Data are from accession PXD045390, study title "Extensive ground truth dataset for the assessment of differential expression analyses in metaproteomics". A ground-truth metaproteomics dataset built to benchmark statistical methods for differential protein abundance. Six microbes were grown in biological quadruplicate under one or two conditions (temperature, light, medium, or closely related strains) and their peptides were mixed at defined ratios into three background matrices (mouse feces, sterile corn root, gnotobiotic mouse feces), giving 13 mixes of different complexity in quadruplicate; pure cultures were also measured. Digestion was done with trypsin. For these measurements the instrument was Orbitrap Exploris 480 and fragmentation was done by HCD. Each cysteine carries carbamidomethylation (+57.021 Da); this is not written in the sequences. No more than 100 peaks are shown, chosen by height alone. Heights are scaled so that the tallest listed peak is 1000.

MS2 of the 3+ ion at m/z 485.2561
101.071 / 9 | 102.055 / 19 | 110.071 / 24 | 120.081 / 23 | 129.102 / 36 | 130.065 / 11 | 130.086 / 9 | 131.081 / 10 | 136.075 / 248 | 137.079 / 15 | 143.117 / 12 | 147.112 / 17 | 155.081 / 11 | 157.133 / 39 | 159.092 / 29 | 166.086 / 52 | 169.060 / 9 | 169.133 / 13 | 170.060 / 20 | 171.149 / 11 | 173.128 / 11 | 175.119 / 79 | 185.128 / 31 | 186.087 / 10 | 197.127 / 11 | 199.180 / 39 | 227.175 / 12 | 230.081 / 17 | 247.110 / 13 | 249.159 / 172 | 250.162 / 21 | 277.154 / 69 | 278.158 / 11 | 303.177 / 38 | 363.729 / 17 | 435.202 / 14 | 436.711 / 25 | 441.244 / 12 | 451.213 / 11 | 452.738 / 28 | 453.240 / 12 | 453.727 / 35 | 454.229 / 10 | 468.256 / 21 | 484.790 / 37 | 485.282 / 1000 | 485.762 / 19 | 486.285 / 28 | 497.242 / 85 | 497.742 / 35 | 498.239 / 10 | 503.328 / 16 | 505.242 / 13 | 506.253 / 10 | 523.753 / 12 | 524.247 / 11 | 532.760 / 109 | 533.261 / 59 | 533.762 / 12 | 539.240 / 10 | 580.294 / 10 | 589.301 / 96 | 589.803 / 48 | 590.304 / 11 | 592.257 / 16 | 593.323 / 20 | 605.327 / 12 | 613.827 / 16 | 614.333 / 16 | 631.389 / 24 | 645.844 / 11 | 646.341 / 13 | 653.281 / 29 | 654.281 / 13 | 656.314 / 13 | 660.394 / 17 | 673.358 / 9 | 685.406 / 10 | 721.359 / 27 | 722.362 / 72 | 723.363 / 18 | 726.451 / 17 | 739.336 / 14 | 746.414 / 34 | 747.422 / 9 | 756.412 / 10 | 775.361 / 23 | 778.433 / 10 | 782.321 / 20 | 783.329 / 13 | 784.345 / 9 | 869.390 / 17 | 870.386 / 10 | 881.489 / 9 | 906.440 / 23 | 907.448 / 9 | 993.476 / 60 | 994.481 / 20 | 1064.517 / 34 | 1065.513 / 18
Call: YLIASCDQSLKR [near certain]
PTMs: only the fixed ones
Formula: C62H104N18O20S
Share of listed intensity explained: 43%
Bonds covered: 9 of 11
Observed mass: 1452.746 Da
Annotated peaks: 101.071: imm Q; 136.075: imm Y; 137.079: imm Y 13C; 157.133: IA-CO internal; 175.119: y1; 185.128: IA internal; 199.180: LI-CO internal; 227.175: LI internal; 249.159: a2; 250.162: a2 13C; 277.154: b2; 278.158: b2 13C; 453.727: y7++; 454.229: y7++ 13C; 497.242: y8++; 497.742: y8++ 13C; 498.239: y8++ 13C2; 503.328: y4; 523.753: y9-H2O++; 524.247: y9-NH3++; 532.760: y9++; 533.261: y9++ 13C; 533.762: y9++ 13C2; 580.294: y10-H2O++; 589.301: y10++; 589.803: y10++ 13C; 590.304: y10++ 13C2; 631.389: y5; 645.844: y11++; 646.341: y11++ 13C; 746.414: y6; 747.422: y6 13C; 906.440: y7; 907.448: y7 13C; 993.476: y8; 994.481: y8 13C; 1064.517: y9; 1065.513: y9 13C